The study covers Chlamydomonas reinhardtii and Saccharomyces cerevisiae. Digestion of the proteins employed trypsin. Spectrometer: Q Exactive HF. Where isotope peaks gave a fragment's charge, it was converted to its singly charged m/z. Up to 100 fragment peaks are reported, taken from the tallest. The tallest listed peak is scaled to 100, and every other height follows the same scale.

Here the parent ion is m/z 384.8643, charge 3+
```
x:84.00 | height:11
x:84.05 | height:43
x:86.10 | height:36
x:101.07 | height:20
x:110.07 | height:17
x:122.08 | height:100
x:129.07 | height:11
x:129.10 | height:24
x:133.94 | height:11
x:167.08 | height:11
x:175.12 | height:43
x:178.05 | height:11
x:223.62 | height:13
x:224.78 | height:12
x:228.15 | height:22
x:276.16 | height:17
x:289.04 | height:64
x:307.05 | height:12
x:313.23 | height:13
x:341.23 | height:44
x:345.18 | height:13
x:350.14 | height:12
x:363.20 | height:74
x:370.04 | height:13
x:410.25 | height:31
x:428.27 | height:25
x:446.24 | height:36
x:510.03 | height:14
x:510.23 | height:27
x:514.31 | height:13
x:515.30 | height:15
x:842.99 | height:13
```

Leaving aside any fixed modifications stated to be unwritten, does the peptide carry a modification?
Yes. Present: oxidation on M7.

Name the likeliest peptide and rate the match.
RALSSQM[+15.9949]STR
Certainty: confident, 99%

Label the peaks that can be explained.
84.05: immonium Q-NH3 | 86.10: immonium L/I | 101.07: immonium Q | 175.12: y1 | 228.15: b2 | 276.16: y2 | 313.23: a3 | 341.23: b3 | 345.18: y3-H2O | 363.20: y3 | 410.25: b4-H2O | 428.27: b4 | 446.24: y4-CH4SO | 510.23: y4 | 515.30: b5

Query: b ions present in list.
b2, b3, b4 and b5.

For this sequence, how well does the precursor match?
Error in ppm: -0.5 (calculated m/z 384.8645).